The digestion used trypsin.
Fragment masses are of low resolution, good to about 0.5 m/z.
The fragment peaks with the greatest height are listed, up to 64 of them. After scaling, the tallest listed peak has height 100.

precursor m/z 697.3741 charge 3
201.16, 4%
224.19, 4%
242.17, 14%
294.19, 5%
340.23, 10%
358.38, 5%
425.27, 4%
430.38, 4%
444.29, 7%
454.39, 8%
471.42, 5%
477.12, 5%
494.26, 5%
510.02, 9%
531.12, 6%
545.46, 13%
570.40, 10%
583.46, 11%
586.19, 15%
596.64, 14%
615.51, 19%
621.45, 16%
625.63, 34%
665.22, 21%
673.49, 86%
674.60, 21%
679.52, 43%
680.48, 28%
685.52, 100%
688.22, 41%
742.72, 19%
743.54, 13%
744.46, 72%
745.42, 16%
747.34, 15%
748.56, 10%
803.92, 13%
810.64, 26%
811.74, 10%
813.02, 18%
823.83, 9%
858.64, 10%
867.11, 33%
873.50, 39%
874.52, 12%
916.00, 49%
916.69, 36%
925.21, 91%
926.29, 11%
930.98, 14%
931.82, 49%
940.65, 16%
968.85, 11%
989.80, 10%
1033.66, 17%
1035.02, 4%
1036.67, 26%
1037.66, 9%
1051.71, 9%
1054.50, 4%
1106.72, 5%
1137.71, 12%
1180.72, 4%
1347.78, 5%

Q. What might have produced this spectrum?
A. EVELK(+8)K(+8)PITYEAGATSDSK(+8)
How sure: 0.99

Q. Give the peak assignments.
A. 242.17: y2; 444.29: y4; 545.46: y5; 673.49: y7; 744.46: y8; 873.50: y9; 1036.67: y10; 1137.71: y11; 625.63: y12^2; 1347.78: y13; 742.72: y14^2; 810.64: y15^2; 867.11: y16^2; 931.82: y17^2; 621.45: y17^3; 358.38: b3; 471.42: b4; 925.21: b17^2; 968.85: b18^2; 224.19: y2-H2O; 916.00: b17-H2O^2; 201.16: a2; 340.23: b3-H2O or y3-NH3; 745.42: y8 13C; 874.52: y9 13C; 1037.66: y10 13C

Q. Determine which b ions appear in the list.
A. b3, b4, b17 and b18.

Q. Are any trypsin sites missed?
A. No.

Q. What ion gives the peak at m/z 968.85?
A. The signal at m/z 968.85 is annotated b18^2: the first 18 residues (EVELKKPITYEAGATSDS), charge 2+.

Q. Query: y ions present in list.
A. y2, y4, y5, y7, y8, y9, y10, y11, y12, y13, y14, y15, y16 and y17.